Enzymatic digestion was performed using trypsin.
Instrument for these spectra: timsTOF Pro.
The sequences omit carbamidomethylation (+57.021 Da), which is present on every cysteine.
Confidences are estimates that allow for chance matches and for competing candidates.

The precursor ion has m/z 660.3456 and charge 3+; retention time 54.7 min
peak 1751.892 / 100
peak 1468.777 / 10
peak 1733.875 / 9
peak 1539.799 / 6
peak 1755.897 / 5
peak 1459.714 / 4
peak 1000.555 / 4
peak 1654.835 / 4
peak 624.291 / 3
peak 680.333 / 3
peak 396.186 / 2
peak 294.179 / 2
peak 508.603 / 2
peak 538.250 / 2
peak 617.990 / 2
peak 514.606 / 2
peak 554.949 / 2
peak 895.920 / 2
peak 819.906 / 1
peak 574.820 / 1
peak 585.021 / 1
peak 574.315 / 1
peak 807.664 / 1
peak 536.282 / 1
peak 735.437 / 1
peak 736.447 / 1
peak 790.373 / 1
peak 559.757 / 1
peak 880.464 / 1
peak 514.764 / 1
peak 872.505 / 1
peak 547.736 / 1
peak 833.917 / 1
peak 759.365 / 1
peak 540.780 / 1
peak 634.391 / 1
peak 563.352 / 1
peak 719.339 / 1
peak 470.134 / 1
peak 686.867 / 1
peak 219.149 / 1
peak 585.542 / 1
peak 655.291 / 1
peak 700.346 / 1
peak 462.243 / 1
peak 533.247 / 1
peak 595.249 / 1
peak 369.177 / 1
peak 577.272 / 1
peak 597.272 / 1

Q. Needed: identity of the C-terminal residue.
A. K, lysine.

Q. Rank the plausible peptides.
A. AGVPDAPSHFQHTAGLVFK 0.99

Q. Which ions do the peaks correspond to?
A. 1751.892 = y16, 1468.777 = y13, 1733.875 = y16-H2O, 1539.799 = y14, 1000.555 = y9, 1654.835 = y15, 294.179 = y2, 574.820 = y10++ isotope, 574.315 = y10++, 735.437 = y7, 872.505 = y8, 634.391 = y6, 563.352 = y5, 369.177 = internal-GVPD